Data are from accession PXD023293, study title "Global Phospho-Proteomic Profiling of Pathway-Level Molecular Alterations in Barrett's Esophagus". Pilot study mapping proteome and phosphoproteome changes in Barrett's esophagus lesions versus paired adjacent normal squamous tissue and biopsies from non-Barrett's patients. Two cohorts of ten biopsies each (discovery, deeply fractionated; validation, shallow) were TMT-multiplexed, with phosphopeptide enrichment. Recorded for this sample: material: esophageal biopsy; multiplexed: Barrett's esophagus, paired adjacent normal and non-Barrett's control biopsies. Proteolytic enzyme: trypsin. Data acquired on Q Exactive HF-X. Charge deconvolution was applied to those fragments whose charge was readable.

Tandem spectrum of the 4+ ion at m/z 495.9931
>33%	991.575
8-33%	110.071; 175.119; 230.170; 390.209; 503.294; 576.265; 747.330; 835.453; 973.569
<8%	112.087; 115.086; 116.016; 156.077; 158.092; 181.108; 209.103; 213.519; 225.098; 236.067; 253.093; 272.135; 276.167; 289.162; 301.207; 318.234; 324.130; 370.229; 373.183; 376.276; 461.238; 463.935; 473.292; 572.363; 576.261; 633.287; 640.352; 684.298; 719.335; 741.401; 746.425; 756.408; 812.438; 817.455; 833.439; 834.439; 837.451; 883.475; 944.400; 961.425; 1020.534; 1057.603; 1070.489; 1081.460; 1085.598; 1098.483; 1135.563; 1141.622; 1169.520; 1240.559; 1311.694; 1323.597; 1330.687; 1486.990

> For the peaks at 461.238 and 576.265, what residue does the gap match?
gap=115.027; residue=aspartate (D); residue mass=115.027

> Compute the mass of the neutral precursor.
M = (m/z − 1.00728) × 4 = 1979.943 Da.

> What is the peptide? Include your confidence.
1. [TMT6plex]-AC[Carbamidomethyl]DGNVDHAATHITNR (confidence 0.99)

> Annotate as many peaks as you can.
{"y1": 175.119, "y2": 289.162, "y3": 390.209, "y4": 503.294, "y5": 640.352, "y6": 741.401, "y7": 812.438, "y8": 883.475, "y9": 1020.534, "y10": 1135.563, "b1": 301.207, "b2": 461.238, "b3": 576.265, "b4": 633.287, "b5": 747.330, "b7": 961.425, "b8": 1098.483, "b9": 1169.520, "b10": 1240.559, "y1-NH3": 158.092, "y2-NH3": 272.135, "y3-NH3": 373.183, "b7-NH3": 944.400, "b8-NH3": 1081.460, "b9-H2O²⁺": 576.261, "b11-H2O": 1323.597, "a5": 719.335, "a8": 1070.489, "int HA-CO": 181.108, "int HA": 209.103, "int DH-CO": 225.098, "int DH": 253.093, "int DHA": 324.130, "Imm-H": 110.071, "Imm-R-NH3": 112.087, "whole tag": 230.170}

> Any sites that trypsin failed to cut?
No.

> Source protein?
NEDD8 ultimate buster 1 (NUB1, Q9Y5A7), residues 399 to 414.

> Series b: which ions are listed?
b1, b2, b3, b4, b5, b7, b8, b9 and b10.